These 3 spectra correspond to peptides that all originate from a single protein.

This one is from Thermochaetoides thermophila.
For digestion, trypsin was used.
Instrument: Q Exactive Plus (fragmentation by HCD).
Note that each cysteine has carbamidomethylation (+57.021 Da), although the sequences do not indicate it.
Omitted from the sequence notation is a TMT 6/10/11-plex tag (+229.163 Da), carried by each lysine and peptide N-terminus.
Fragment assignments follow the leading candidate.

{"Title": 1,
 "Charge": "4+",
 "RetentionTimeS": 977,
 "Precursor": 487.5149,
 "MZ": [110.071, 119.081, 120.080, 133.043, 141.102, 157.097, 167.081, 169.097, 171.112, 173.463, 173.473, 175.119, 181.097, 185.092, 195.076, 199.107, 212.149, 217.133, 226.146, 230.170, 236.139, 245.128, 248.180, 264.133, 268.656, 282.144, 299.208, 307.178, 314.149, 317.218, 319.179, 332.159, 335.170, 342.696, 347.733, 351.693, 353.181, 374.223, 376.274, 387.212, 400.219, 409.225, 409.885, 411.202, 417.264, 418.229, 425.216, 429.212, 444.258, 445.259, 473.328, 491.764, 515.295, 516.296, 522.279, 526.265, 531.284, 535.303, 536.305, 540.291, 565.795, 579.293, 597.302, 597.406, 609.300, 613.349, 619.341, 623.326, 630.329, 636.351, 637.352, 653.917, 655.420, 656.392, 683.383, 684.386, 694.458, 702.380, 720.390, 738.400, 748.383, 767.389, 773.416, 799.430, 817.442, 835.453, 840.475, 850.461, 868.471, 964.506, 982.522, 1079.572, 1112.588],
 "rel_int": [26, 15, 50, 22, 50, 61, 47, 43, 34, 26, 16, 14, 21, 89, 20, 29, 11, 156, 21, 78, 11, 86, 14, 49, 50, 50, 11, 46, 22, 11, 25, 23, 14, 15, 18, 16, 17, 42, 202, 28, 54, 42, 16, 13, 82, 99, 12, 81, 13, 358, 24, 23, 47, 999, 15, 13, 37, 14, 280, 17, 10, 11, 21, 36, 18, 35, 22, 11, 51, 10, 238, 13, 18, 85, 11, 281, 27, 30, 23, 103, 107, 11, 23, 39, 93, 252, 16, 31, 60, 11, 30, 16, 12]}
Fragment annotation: 376.274 y1 +K | 536.305 y2 +C | 268.656 y2^2 | 637.352 y3 +T | 319.179 y3^2 | 738.400 y4 +T | 835.453 y5 +P | 418.229 y5^2 | 982.522 y6 +F | 491.764 y6^2 | 1079.572 y7 +P | 540.291 y7^2 | 374.223 b2 +SG | 445.259 b3 +A | 516.296 b4 +A | 613.349 b5 +P | 684.386 b6 +A | 868.471 b8 +PS | 1112.588 b10 +PF | 619.341 y3-H2O | 720.390 y4-H2O | 817.442 y5-H2O | 409.225 y5-H2O^2 | 964.506 y6-H2O | 531.284 y7-H2O^2 | 623.326 y9-H2O^2 | 850.461 b8-H2O | 417.264 a3 | 656.392 a6 | 840.475 a8 | 141.102 internal AP-CO | 157.097 internal PS-CO | 167.081 internal PS-H2O | 169.097 internal AP | 171.112 internal PT-CO | 181.097 internal PT-H2O | 185.092 internal PS | 199.107 internal PT | 217.133 internal PF-CO | 245.128 internal PF | 264.133 internal PSP-H2O | 282.144 internal PSP | 314.149 internal SPF-H2O | 332.159 internal SPF | 353.181 internal PAPS | 429.212 internal PSPF | 526.265 internal PSPFP | 597.302 internal PAPSPF | 120.080 immonium F | 133.043 immonium C(cam) | 230.170 whole tag
Call: SGAAPAPSPFPTTCK
Est. probability: 99%

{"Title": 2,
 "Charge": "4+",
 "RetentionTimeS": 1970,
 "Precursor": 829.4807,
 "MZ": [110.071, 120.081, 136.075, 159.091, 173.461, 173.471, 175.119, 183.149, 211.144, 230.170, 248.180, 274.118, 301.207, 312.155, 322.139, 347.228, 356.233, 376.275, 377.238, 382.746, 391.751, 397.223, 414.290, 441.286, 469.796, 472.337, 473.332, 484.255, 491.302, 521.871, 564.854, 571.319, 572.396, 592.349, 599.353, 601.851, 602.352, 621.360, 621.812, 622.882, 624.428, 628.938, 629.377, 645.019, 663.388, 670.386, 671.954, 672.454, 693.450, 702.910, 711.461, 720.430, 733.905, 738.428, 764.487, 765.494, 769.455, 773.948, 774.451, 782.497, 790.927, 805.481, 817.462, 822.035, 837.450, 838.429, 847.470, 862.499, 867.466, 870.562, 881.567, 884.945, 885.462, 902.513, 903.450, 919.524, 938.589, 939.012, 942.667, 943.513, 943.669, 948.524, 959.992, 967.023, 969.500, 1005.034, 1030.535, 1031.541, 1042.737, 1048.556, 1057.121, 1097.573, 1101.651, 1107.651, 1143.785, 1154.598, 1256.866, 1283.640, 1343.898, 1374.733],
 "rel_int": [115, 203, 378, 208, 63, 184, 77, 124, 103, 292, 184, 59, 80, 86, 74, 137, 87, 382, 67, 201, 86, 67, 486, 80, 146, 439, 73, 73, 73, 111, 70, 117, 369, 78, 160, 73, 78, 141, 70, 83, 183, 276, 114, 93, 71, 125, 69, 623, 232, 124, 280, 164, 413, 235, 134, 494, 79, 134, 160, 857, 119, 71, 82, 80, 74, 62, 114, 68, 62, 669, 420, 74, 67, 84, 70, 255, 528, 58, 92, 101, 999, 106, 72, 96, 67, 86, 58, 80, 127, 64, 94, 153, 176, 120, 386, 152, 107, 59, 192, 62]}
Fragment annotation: 376.275 y1 +K | 943.669 y4 +PLK | 472.337 y4^2 | 1042.737 y5 +V | 521.871 y5^2 | 1143.785 y6 +T | 572.396 y6^2 | 1256.866 y7 +I | 628.938 y7^2 | 1343.898 y8 +S | 672.454 y8^2 | 765.494 y9^2 +W | 822.035 y10^2 +L | 870.562 y11^2 +P | 1057.121 y15^2 | 1107.651 y16^2 +T | 301.207 b1 +A | 414.290 b2 +I | 624.428 b4 +PL | 711.461 b5 +S | 782.497 b6 +A | 881.567 b7 +V | 938.589 b8 +G | 1101.651 b9 +Y | 1374.733 b12 +TGD | 693.450 b5-H2O | 764.487 b6-H2O | 183.149 internal IP-CO | 211.144 internal IP | 274.118 internal WS | 322.139 internal GYT | 397.223 internal PLW | 484.255 internal PLWS | 136.075 immonium Y | 159.091 immonium W | 230.170 whole tag
Call: AIPLSAVGYTGDSNPLWSITVPLKK
Est. probability: 90%

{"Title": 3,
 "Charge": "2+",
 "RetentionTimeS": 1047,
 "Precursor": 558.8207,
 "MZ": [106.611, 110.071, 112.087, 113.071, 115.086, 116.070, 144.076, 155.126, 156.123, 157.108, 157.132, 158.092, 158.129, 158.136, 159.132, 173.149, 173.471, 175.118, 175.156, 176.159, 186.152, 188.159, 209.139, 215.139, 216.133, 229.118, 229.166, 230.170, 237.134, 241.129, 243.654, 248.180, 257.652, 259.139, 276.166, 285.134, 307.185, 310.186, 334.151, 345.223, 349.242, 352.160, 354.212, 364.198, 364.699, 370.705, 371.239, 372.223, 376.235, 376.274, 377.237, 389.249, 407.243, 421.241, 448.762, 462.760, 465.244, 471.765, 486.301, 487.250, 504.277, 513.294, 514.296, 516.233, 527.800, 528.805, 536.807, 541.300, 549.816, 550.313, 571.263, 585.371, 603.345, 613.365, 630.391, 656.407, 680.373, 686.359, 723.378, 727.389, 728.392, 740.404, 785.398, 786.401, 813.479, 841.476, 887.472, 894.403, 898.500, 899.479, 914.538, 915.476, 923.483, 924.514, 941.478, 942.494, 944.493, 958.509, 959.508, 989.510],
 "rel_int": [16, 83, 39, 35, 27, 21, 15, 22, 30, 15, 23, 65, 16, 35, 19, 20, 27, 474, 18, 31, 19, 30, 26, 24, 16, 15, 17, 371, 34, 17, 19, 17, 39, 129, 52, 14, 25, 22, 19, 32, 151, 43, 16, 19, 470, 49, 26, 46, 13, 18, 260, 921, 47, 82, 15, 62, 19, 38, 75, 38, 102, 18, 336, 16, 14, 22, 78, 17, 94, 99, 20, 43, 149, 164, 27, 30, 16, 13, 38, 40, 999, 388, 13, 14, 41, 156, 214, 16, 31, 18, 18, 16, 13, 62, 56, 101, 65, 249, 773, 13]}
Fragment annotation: 175.118 y1 +R | 276.166 y2 +T | 389.249 y3 +L | 504.277 y4 +D | 603.345 y5 +V | 740.404 y6 +H | 370.705 y6^2 | 377.237 b1 +F | 514.296 b2 +H | 613.365 b3 +V | 728.392 b4 +D | 364.699 b4^2 | 841.476 b5 +L | 421.241 b5^2 | 471.765 b6^2 +T | 157.108 y1-H2O | 158.092 y1-NH3 | 259.139 y2-NH3 | 371.239 y3-H2O | 372.223 y3-NH3 | 487.250 y4-NH3 | 723.378 y6-NH3 | 924.514 b6-H2O | 462.760 b6-H2O^2 | 349.242 a1 | 486.301 a2 | 585.371 a3 | 813.479 a5 | 549.816 p-H2O^2 | 550.313 p-NH3^2 | 209.139 internal HV-CO | 215.139 internal LT | 229.118 internal DL | 237.134 internal HV | 352.160 internal HVD | 465.244 internal HVDL | 110.071 immonium H | 112.087 immonium R-NH3 | 230.170 whole tag
Call: FHVDLTR
Est. probability: 99%

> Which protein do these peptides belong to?
Glucoamylase (CTHT_0002240, G0RZA2, Chaetomium thermophilum).

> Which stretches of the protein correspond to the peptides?
FHVDLTR (176-182), SGAAPAPSPFPTTCK (546-560), AIPLSAVGYTGDSNPLWSITVPLKK (598-622).

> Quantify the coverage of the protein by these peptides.
Covered: 47 of 667 residues = 7%.